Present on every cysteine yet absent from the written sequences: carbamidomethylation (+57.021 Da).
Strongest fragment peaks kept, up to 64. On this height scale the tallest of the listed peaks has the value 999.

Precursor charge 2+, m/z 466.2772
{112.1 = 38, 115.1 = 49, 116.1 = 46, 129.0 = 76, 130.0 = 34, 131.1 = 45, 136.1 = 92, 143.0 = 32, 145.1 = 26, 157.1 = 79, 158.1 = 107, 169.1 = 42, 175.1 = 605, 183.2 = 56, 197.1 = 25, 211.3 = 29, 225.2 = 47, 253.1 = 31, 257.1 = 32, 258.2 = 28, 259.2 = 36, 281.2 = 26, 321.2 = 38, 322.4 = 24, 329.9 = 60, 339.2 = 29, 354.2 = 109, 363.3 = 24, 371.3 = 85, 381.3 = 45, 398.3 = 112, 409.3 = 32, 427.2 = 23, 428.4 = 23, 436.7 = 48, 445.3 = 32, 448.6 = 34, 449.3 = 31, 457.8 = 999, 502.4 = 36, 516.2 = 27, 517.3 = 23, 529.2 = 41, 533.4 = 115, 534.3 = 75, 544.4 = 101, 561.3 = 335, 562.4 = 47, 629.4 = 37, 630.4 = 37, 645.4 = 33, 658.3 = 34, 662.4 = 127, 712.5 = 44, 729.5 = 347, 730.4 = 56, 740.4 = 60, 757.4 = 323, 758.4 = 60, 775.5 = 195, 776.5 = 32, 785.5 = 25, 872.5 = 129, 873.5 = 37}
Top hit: RLQYPVR, 99%
Molecular formula: C42H70N14O10
Monoisotopic mass: 930.5399 Da
Share of listed intensity explained: 47%
Cleavages seen: 6 of 6
Residues the ladder does not order: none
Assigned peaks: 175.1 = y1; 561.3 = b4; 757.4 = b6; 775.5 = y6; 662.4 = y5; 533.4 = a4; 398.3 = b3; 354.2 = y3-17; 158.1 = y1-17; 544.4 = b4-17; 136.1 = imm(Y); 371.3 = y3; 129.0 = a1; 740.4 = b6-17; 562.4 = b4 isotope; 381.3 = b3-17; 630.4 = a5; 658.3 = b5; 645.4 = y5-17; 776.5 = y6 isotope; 253.1 = b2-17

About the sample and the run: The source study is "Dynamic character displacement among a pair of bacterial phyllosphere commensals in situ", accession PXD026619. Organisms in this study: Rhizobium sp. Leaf68 and Sphingomonas sp. Leaf257. The protease here was trypsin. Instrument used: Orbitrap Fusion. Fragmentation used: HCD. The fragment scans are low resolution (about ±0.5 m/z).